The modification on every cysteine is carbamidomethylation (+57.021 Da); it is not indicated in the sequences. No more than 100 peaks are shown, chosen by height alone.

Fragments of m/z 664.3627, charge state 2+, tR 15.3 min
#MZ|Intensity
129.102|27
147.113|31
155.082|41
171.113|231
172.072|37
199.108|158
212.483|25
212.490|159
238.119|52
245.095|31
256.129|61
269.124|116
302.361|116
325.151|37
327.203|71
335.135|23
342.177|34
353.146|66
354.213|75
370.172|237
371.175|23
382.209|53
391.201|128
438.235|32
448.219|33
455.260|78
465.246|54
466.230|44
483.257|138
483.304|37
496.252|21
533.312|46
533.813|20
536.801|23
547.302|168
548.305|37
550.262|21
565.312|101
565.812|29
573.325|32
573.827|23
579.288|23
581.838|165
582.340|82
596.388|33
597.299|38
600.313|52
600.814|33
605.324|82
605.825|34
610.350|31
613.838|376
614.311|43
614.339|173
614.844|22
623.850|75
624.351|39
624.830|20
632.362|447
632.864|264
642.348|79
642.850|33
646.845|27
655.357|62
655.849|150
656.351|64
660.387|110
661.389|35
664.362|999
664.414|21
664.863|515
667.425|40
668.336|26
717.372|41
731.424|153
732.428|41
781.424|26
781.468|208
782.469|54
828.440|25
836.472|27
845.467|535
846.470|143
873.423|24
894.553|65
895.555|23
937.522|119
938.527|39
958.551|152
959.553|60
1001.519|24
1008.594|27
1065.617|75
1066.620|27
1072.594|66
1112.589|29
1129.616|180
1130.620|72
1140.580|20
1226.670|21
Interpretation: TPGNINAIRPM[+15.9949]K (0.99)
Modified residues: oxidation on M11; Molecular formula: C56H98N18O17S; Cleavages seen: 10 of 11; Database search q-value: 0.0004; Protein: Cell shape-determining protein MreB (mreB_1, A0A0C9N220); Taxon: Legionella pneumophila
Marked peaks:
147.113: y1
391.201: y3
547.302: y4
660.387: y5
731.424: y6
845.467: y7
958.551: y8
1072.594: y9
536.801: y9++
1129.616: y10
565.312: y10++
1226.670: y11
613.838: y11++
199.108: b2
256.129: b3
370.172: b4
483.257: b5
597.299: b6
668.336: b7
781.424: b8
937.522: b9
129.102: y1-H2O
327.203: y3-CH4SO
483.304: y4-CH4SO
596.388: y5-CH4SO
667.425: y6-CH4SO
781.468: y7-CH4SO
828.440: y7-NH3
894.553: y8-CH4SO
1008.594: y9-CH4SO
1065.617: y10-CH4SO
1112.589: y10-NH3
533.312: y10-CH4SO++
581.838: y11-CH4SO++
605.324: y11-NH3++
238.119: b3-H2O
353.146: b4-NH3
465.246: b5-H2O
466.230: b5-NH3
579.288: b6-H2O
171.113: a2
342.177: a4
455.260: a5
632.362: p-CH4SO++
655.357: p-H2O++
655.849: p-NH3++
664.362: p++
155.082: internal PG
172.072: internal GN
245.095: internal PM[+15.9949]
269.124: internal PGN
382.209: internal PGNI
496.252: internal PGNIN
371.175: b4 13C
533.813: y10-CH4SO++ 13C
548.305: y4 13C
565.812: y10++ 13C
582.340: y11-CH4SO++ 13C
605.825: y11-NH3++ 13C
614.339: y11++ 13C
614.844: y11++ 13C2
632.864: p-CH4SO++ 13C
656.351: p-NH3++ 13C
661.389: y5 13C
664.863: p++ 13C
732.428: y6 13C
782.469: y7-CH4SO 13C
846.470: y7 13C
895.555: y8-CH4SO 13C
938.527: b9 13C
959.553: y8 13C
1066.620: y10-CH4SO 13C
1130.620: y10 13C

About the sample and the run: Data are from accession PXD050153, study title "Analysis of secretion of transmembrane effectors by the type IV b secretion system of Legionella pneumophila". The sample originates from Legionella pneumophila. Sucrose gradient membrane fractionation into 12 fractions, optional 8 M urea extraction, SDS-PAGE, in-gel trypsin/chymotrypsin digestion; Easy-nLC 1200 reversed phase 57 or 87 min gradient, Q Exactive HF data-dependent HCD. Cleavage enzyme: trypsin. These are HCD spectra.